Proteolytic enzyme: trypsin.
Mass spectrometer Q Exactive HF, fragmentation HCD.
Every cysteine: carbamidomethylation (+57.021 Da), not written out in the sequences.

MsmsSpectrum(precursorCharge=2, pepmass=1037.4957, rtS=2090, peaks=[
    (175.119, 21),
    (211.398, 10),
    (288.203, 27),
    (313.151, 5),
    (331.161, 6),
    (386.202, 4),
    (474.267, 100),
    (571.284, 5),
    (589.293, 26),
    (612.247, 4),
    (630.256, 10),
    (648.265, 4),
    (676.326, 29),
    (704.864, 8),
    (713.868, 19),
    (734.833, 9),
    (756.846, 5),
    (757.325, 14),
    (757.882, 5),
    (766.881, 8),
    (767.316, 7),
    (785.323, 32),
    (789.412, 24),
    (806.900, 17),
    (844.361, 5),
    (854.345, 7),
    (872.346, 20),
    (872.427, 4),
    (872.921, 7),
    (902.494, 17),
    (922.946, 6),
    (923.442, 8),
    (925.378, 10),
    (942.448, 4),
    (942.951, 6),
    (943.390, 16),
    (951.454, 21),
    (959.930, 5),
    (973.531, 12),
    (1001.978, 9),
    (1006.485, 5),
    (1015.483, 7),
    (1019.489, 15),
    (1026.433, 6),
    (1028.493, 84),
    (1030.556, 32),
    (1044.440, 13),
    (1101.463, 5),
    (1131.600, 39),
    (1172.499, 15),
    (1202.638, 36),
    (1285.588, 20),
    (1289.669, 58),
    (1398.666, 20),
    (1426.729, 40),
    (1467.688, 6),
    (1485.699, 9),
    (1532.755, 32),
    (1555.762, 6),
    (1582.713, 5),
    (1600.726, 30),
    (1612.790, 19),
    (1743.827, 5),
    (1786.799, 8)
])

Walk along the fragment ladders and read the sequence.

The uncharged mass of the precursor at m/z 1037.4957 (2+) is 2072.977 Da.

We read the y series from the C-terminus, starting from water plus a proton (19.018):
y1 175.119: +156.101 = R
y2 288.203: +113.084 = L/I
y? 474.267: +186.064 = a gap consistent with W, or A + D, or E + G
y? 589.293: +115.026 = maybe D
y? 676.326: +87.033 = S
y? 789.412: +113.086 = L/I
y? 902.494: +113.082 = L/I
y? 973.531: +71.037 = A
y? 1030.556: +57.025 = G
y? 1131.600: +101.044 = T
y? 1202.638: +71.038 = A
y? 1289.669: +87.031 = S
y? 1426.729: +137.060 = H
y? 1555.762: +129.033 = E
y? 1612.790: +57.028 = G
y? 1743.827: +131.037 = M
MH+ minus the last y ion: 330.16 = residues left unassigned

From a start of one proton (1.007), the b ions read from the N-terminal end:
b? 331.161: +330.154 = residues left unassigned
b? 648.265: +317.104 = a gap consistent with M + W
b? 785.323: +137.058 = H
b? 943.390: +158.067 = a gap consistent with A + S, or G + T
b? 1044.440: +101.050 = T
b? 1101.463: +57.023 = G
b? 1172.499: +71.036 = A
b? 1285.588: +113.089 = L/I
b? 1398.666: +113.078 = L/I
b? 1485.699: +87.033 = S
b? 1600.726: +115.027 = maybe D
b? 1786.799: +186.073 = a gap consistent with W, or A + D, or E + G
Between the last b ion and the whole peptide (MH+ - H2O): 269.17 = a gap consistent with L/I + R

That gives [gap 330.154]MGEHSATGALLS[gap 115.027][gap 186.073]LR; these steps do not settle the rest. Leu and Ile weigh the same, so both are written L.

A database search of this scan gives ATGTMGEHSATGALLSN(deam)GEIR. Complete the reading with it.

ATGT weighs 330.154, for the gap of 330.154.
N(deam) weighs 115.027, for the gap of 115.027.
GE weighs 186.064, for the gap of 186.073.
Peptide mass: 2072.980 Da (calculated).

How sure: 0.99
Assignments: 175.119 y(1)+, 288.203 y(2)+, 474.267 y(4)+, 589.293 y(5)+, 676.326 y(6)+, 789.412 y(7)+, 902.494 y(8)+, 973.531 y(9)+, 1030.556 y(10)+, 1131.600 y(11)+, 1202.638 y(12)+, 1289.669 y(13)+, 1426.729 y(14)+, 713.868 y(14)++, 1555.762 y(15)+, 1612.790 y(16)+, 806.900 y(16)++, 1743.827 y(17)+, 872.427 y(17)++, 922.946 y(18)++, 951.454 y(19)++, 1001.978 y(20)++, 331.161 b(4)+, 648.265 b(7)+, 785.323 b(8)+, 943.390 b(10)+, 1044.440 b(11)+, 1101.463 b(12)+, 1172.499 b(13)+, 1285.588 b(14)+, 1398.666 b(15)+, 1485.699 b(16)+, 1600.726 b(17)+, 1786.799 b(19)+, 571.284 y(5)-H2O+, 704.864 y(14)-H2O++, 942.448 y(19)-H2O++, 313.151 b(4)-H2O+, 630.256 b(7)-H2O+, 767.316 b(8)-H2O+, 854.345 b(9)-H2O+, 925.378 b(10)-H2O+, 1026.433 b(11)-H2O+, 1467.688 b(16)-H2O+, 1582.713 b(17)-H2O+, 757.325 a(8)+, 1028.493 precursor-H2O++, 923.442 y(18)++ 13C, 942.951 y(19)-H2O++ 13C